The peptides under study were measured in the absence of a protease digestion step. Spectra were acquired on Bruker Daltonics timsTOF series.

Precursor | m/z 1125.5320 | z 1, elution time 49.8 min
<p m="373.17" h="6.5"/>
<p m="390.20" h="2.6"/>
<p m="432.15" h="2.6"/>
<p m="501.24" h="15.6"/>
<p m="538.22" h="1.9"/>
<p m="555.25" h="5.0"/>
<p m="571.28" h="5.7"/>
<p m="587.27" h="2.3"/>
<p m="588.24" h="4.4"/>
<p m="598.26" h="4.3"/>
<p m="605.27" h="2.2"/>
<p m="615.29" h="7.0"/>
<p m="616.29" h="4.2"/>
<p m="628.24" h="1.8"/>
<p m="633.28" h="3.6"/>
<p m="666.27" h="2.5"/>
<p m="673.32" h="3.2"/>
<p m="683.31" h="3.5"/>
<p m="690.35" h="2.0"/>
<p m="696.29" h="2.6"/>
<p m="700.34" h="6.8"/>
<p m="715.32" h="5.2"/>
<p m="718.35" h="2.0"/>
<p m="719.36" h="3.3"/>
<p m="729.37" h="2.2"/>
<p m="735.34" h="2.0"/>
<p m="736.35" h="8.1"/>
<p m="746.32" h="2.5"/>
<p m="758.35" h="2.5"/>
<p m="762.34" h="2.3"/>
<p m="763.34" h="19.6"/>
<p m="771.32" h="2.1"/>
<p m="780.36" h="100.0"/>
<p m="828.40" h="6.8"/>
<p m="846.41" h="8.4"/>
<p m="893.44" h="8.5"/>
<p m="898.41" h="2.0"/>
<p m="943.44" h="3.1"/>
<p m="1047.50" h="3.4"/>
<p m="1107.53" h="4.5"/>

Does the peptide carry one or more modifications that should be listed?
No reportable modification.

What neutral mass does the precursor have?
(m/z − 1.00728) × 1 = 1124.525 Da.

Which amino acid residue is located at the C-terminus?
F, phenylalanine.

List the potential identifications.
MTIPQFQNF [very strong]

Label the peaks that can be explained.
y4 at 555.25, y5 +Q at 683.31, y6 +P at 780.36, y7 +I at 893.44, b5 at 571.28, b6 +F at 718.35, b7 +Q at 846.41, y4-NH3 at 538.22, y6-NH3 at 763.34, b6-H2O at 700.34, b7-H2O at 828.40, b8-NH3 at 943.44, a6 at 690.35, p-H2O at 1107.53, internal PQFQ at 501.24

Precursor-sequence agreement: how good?
The calculated value is m/z 1125.5397, and the resulting error is -6.9 ppm.

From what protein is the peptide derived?
COMM domain-containing protein 6 (COMMD6, Q7Z4G1), residues 63 to 71.

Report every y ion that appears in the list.
y4, y5, y6 and y7.